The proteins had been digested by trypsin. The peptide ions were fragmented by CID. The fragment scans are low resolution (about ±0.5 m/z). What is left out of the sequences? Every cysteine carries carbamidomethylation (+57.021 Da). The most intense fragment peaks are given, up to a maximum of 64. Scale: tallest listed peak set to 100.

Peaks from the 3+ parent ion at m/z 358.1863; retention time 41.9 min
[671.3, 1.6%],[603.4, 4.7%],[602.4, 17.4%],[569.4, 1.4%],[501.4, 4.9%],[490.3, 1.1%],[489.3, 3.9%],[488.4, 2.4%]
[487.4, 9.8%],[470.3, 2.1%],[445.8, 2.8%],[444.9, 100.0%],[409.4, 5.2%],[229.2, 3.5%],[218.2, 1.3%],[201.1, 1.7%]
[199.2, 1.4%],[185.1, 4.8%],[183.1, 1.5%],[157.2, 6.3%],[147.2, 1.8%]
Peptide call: ALAFAHDEAK
Reliability: 99%
Runners-up: none found
Modified residues: none
Monoisotopic mass: 1071.5349 Da
Precursor mass error: +2.0 ppm
Bonds covered: 3 of 9
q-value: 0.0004
Stretches of unproven order: F4-K10
Labelled peaks:
[671.3, 1.6%] (unassigned),[603.4, 4.7%] (unassigned),[602.4, 17.4%] (unassigned),[569.4, 1.4%] (unassigned),[501.4, 4.9%] (y9(2+)),[490.3, 1.1%] (unassigned),[489.3, 3.9%] (unassigned),[488.4, 2.4%] (unassigned)
[487.4, 9.8%] (unassigned),[470.3, 2.1%] (unassigned),[445.8, 2.8%] (unassigned),[444.9, 100.0%] (y8(2+)),[409.4, 5.2%] (y7(2+)),[229.2, 3.5%] (unassigned),[218.2, 1.3%] (unassigned),[201.1, 1.7%] (unassigned)
[199.2, 1.4%] (unassigned),[185.1, 4.8%] (b2),[183.1, 1.5%] (unassigned),[157.2, 6.3%] (a2),[147.2, 1.8%] (unassigned)